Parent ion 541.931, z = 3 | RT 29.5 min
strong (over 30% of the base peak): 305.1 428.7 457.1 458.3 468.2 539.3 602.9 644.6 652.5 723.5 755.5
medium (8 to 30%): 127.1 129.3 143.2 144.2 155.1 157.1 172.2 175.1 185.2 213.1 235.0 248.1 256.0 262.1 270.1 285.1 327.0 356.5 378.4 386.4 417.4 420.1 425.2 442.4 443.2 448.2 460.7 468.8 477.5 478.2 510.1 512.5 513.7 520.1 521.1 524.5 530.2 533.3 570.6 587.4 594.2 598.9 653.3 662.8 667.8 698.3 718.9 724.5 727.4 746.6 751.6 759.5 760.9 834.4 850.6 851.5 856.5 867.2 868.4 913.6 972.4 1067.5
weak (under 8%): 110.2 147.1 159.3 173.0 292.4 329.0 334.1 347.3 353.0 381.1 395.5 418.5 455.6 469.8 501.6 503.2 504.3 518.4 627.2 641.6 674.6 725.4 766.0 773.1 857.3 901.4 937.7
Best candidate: NGTFHSEQAIAYGTK (confident, 99%)
Calculated mass: 1622.7689 Da
Bonds covered: 13 of 14
Source protein: Succinate--CoA ligase [ADP-forming] subunit alpha (sucD, A0AAX3WME1)
Species: Methylorubrum extorquens
Neutral mass: 1622.771 Da
Residues the ladder does not order: T3-F4
Interpreted peaks:
imm(H) 110.2
y1 147.1
b2-NH3 155.1
b2 172.2
y2 248.1
y3 305.1
b7-H2O++ 378.4
b4 420.1
y4 468.2
y5 539.3
y11++ 602.9
b6 644.6
y6 652.5
y6 13C 653.3
y7 723.5
y7 13C 724.5
y14++ 755.5
y8 851.5
b8 901.4
b9 972.4
y10 1067.5

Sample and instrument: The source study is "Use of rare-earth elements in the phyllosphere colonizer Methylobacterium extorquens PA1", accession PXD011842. Source species: Methylorubrum extorquens PA1. Experimental condition: strain: PA1; material: bacterial cells. Peptides were generated by digestion with trypsin. Fragmentation by HCD; spectra measured on Orbitrap Fusion. Expect fragment mass errors of up to 0.5 m/z.